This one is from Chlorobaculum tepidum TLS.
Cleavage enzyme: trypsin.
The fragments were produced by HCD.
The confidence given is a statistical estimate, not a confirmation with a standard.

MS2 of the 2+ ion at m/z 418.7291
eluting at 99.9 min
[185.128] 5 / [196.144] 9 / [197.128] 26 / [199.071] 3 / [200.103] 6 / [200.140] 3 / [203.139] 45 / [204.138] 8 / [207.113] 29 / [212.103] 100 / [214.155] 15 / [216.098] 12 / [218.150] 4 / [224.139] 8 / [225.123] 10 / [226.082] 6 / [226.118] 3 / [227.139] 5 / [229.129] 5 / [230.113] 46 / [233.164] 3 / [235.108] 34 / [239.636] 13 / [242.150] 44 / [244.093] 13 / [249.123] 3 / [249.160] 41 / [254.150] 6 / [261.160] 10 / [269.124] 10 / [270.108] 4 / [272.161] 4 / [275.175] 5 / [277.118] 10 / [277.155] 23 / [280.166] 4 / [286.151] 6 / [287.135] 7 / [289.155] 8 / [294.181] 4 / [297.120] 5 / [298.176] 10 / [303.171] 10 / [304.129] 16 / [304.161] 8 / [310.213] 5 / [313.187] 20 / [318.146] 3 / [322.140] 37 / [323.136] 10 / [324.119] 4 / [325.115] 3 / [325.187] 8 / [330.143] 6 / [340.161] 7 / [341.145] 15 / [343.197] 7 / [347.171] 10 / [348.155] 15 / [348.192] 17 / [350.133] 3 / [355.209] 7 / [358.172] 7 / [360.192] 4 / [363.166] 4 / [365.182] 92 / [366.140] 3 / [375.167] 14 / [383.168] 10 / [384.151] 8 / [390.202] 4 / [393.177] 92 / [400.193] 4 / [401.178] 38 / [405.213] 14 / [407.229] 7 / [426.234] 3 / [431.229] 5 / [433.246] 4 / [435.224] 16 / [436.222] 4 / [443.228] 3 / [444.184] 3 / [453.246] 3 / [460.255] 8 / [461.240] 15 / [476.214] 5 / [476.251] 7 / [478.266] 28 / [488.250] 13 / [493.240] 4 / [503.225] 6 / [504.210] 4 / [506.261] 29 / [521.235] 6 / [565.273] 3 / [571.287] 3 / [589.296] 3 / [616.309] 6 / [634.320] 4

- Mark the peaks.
  y2 +IA = 203.139, b3 +ASA = 230.113, b4 +Y = 393.177, b5 +I = 506.261, b6 +Q = 634.320, y2-H2O = 185.128, y3-H2O = 313.187, b3-H2O = 212.103, b4-H2O = 375.167, b5-H2O = 488.250, b6-H2O = 616.309, a4 = 365.182, a5 = 478.266, int SAY-H2O = 304.129, int SAY = 322.140, int AYI = 348.192, int YIQ = 405.213, int SAYI = 435.224, int AYIQ = 476.251

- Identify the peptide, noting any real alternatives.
  ASAYIQIA (probable, 95%)

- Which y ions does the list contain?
  y2.